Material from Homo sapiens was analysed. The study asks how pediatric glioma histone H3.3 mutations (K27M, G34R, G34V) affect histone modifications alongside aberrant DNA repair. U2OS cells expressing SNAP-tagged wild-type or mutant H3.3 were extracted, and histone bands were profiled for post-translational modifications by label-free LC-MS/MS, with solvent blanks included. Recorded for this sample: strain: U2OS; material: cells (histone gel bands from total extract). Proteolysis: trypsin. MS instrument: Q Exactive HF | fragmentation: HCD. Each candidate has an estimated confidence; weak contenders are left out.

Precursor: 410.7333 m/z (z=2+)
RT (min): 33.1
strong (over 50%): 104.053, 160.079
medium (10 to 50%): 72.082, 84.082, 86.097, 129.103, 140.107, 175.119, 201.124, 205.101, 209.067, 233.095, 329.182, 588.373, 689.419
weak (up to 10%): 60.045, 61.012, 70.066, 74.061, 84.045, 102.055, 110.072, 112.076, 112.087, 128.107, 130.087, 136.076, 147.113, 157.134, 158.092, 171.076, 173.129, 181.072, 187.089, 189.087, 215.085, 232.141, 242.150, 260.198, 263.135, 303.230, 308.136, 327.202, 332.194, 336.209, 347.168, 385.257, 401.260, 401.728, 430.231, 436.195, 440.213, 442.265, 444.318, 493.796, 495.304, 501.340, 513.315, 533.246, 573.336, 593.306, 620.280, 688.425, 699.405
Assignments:
  147.113 y(1) +K
  260.198 y(2) +I
  444.318 y(3) +K[+56.0262]
  501.340 y(4) +G
  588.373 y(5) +S
  689.419 y(6) +T
  233.095 b(2) +MT
  129.103 y(1)-H2O
  130.087 y(1)-NH3
  336.209 y(6)-H2O 2+
  215.085 b(2)-H2O
  205.101 a(2)
  401.728 precursor-H2O 2+
  171.076 TS-H2O internal
  189.087 TS internal
  242.150 GK[+56.0262] internal
  329.182 SGK[+56.0262] internal
  430.231 TSGK[+56.0262] internal
  442.265 SGK[+56.0262]I internal
  60.045 Imm-S
  74.061 Imm-T
  84.082 Imm-K-NH3
  86.097 Imm-L/I
  104.053 Imm-M
Candidates, best first:
  MTSGK[+56.0262]IK - 0.90
Elemental formula: C35H65N9O11S; Theoretical neutral mass: 819.4524 Da; Precursor mass error: -0.5 ppm; Backbone bonds with an ion: 6 of 6; Organism: Homo sapiens; Measured neutral mass: 819.452 Da; Residues whose order the peaks leave open: none